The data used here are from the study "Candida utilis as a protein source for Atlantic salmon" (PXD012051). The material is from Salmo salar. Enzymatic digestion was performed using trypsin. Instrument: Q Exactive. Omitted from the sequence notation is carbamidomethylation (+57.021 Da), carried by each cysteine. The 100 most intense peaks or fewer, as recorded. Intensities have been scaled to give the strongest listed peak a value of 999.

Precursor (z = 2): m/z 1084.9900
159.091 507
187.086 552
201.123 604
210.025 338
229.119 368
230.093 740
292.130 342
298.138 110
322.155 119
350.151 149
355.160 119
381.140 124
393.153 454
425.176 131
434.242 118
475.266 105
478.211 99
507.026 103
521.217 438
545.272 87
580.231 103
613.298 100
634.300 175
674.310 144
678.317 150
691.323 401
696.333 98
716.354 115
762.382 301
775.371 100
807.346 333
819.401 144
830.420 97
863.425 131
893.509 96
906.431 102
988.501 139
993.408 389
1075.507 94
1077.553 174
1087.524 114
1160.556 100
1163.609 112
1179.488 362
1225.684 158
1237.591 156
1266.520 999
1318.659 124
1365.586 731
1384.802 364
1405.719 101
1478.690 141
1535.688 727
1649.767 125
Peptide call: [Carbamyl]-WYQIGIVSWGEGCDRDGK
Reliability: high
Modified residues: carbamylation on the N-terminus
Formula: C95H137N27O30S
Monoisotopic mass: 2167.9745 Da
Precursor mass error: -4.2 ppm
Share of listed intensity explained: 51%
Bonds covered: 11 of 17
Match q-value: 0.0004
Peak labels:
  1266.520 y_11
  230.093 b_1
  1365.586 y_12
  1535.688 y_14
  159.091 Imm-W
  393.153 b_2
  521.217 b_3
  691.323 b_5
  993.408 y_9
  1179.488 y_10
  292.130 internal YQ
  807.346 y_7
  634.300 b_4
  1478.690 y_13
  475.266 y_4